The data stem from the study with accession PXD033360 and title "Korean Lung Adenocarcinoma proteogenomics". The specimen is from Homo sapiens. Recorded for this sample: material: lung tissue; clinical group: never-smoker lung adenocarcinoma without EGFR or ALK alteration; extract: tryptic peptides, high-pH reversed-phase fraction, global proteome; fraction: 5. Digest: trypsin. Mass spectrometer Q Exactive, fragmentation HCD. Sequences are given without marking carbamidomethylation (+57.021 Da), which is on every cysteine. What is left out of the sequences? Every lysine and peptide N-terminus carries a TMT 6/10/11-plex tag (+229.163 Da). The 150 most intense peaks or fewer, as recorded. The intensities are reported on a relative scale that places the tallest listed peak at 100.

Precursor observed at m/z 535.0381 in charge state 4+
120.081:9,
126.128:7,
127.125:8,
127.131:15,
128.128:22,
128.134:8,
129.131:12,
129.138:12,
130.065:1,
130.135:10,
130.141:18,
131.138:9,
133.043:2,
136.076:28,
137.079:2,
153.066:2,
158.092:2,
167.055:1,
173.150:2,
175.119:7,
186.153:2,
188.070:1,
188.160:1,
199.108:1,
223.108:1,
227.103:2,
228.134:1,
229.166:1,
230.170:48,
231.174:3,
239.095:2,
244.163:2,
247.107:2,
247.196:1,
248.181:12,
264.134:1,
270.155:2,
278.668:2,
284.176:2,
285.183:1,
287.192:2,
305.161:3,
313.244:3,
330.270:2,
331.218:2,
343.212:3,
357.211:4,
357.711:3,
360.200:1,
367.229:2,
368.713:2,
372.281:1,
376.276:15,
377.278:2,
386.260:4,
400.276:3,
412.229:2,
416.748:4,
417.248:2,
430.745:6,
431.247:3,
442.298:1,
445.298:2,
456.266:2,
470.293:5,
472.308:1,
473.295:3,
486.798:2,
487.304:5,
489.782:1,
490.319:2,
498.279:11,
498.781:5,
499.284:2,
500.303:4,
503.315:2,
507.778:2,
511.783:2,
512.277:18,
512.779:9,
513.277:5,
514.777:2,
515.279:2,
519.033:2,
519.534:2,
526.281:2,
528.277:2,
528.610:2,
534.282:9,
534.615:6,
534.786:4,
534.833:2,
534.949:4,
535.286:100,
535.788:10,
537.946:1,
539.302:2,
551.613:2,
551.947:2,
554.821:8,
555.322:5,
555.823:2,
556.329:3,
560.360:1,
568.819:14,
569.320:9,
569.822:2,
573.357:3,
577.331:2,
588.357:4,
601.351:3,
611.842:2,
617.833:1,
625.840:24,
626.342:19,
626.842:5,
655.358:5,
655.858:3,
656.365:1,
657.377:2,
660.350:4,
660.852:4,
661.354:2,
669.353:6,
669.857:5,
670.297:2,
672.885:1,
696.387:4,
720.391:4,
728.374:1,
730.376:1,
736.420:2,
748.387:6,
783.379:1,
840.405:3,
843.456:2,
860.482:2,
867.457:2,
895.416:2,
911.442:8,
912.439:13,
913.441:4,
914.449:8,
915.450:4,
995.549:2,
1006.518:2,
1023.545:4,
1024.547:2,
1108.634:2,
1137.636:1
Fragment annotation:
376.276 → y1 +K
490.319 → y2 +N
331.218 → b1 +T
244.163 → b2^2+ +R
357.211 → b4^2+ +PE
860.482 → b5 +F
430.745 → b5^2+
1023.545 → b6 +Y
512.277 → b6^2+
568.819 → b7^2+ +L
625.840 → b8^2+ +N
669.353 → b9^2+ +S
472.308 → y2-H2O
473.295 → y2-NH3
573.357 → y3-CH4SO
736.420 → y4-CH4SO
470.293 → b2-NH3
284.176 → b3-NH3^2+
696.387 → b4-NH3
843.456 → b5-NH3
1006.518 → b6-NH3
660.350 → b9-H2O^2+
995.549 → a6
519.033 → precursor-CH4SO^4+
120.081 → imm F
136.076 → imm Y
230.170 → cleaved tag
126.128 → tag reporter
127.125 → tag reporter
127.131 → tag reporter
128.128 → tag reporter
128.134 → tag reporter
129.131 → tag reporter
129.138 → tag reporter
130.135 → tag reporter
130.141 → tag reporter
131.138 → tag reporter
137.079 → imm Y isotope
231.174 → cleaved tag isotope
357.711 → b4^2+ isotope
377.278 → y1 isotope
431.247 → b5^2+ isotope
512.779 → b6^2+ isotope
513.277 → b6^2+ 2nd isotope
569.320 → b7^2+ isotope
569.822 → b7^2+ 2nd isotope
626.342 → b8^2+ isotope
626.842 → b8^2+ 2nd isotope
660.852 → b9-H2O^2+ isotope
661.354 → b9-H2O^2+ 2nd isotope
669.857 → b9^2+ isotope
1024.547 → b6 isotope
Possible sequences:
- TRPEFYLNSYM[Oxidation]NK - good, 90%
Modifications: oxidation on M11
Molecular formula: C91[13C]8H151N21[15N]2O27S
Calculated mass: 2136.1080 Da
Matched intensity: 52%
Cleavages seen: 10 of 12
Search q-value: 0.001
Protein match: Collagen alpha-3(VI) chain (COL6A3, P12111)
Position in protein: 1076-1088
Neutral mass: 2136.123 Da